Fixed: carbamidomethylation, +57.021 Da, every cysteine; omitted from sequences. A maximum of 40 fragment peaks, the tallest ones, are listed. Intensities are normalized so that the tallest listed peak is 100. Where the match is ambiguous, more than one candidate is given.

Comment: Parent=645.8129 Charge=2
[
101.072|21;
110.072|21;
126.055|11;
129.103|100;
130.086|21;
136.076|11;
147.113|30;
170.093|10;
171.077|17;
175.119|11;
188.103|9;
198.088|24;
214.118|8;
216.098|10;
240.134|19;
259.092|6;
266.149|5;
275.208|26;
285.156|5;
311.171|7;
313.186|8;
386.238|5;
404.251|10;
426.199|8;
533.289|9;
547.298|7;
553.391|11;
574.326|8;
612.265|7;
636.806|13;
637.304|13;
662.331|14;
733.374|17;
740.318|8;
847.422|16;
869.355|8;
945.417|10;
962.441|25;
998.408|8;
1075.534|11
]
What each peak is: 147.113 (y1), 275.208 (y2), 404.251 (y3), 533.289 (y4), 662.331 (y5), 733.374 (y6), 847.422 (y7), 962.441 (y8), 1075.534 (y9), 216.098 (b2), 129.103 (y1-H2O), 130.086 (y1-NH3), 386.238 (y3-H2O), 945.417 (y8-NH3), 198.088 (b2-H2O), 311.171 (b3-H2O), 426.199 (b4-H2O), 612.265 (b6-NH3), 740.318 (b7-H2O), 869.355 (b8-H2O), 998.408 (b9-H2O), 101.072 (a1), 188.103 (a2), 636.806 (precursor-H2O^2), 637.304 (precursor-NH3^2), 259.092 (int EE)
Ranking:
1) QSLDNAEEEKK (0.99)
Monoisotopic mass: 1289.6099 Da; Precursor error: +1.0 ppm; Explained intensity: 74%; Bonds covered: 9 of 10; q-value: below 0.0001

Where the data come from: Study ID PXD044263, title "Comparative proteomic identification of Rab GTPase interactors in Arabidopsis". In terms of species, the sample is from Arabidopsis thaliana. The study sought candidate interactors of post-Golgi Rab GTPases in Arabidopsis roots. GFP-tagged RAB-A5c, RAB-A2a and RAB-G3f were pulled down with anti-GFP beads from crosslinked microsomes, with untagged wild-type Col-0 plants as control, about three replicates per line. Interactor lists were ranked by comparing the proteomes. The sample: strain: Col-0; material: roots; treatment: naphthyl acetic acid; dose: 5 µM; time: 3 days after treatment (17 days growth); medium: 0.3x Murashige and Skoog, 1% sucrose, liquid; extract: anti-GFP co-immunoprecipitation of crosslinked microsomes. Enzyme used for proteolysis: trypsin. Source instrument: Q Exactive.